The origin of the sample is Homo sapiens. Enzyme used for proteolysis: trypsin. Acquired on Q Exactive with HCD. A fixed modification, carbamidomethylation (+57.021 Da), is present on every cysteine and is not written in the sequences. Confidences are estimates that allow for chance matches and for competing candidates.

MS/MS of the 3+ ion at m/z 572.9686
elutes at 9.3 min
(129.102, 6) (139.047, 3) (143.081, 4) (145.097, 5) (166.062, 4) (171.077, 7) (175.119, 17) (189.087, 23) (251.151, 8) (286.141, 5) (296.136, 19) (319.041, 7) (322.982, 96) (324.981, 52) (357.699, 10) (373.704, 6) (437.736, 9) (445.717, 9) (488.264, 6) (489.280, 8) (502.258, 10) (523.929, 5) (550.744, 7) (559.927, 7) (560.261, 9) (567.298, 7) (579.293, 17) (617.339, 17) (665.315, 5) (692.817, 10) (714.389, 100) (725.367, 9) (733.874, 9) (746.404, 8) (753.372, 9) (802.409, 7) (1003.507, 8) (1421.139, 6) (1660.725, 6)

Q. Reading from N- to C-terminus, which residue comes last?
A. That is arginine (R).

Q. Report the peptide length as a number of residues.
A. 14 residues.

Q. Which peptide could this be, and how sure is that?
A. LHRPQNQEPQSQVR (prob. 0.99)

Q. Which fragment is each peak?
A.
714.389  y6
617.339  y5
175.119  y1
502.258  b8++
357.699  y6++
733.874  y12++
437.736  b7++
725.367  y12-NH3++
489.280  y4
251.151  b2
746.404  b6
1003.507  b8
802.409  y13++
567.298  precursor-NH3+++
373.704  b6++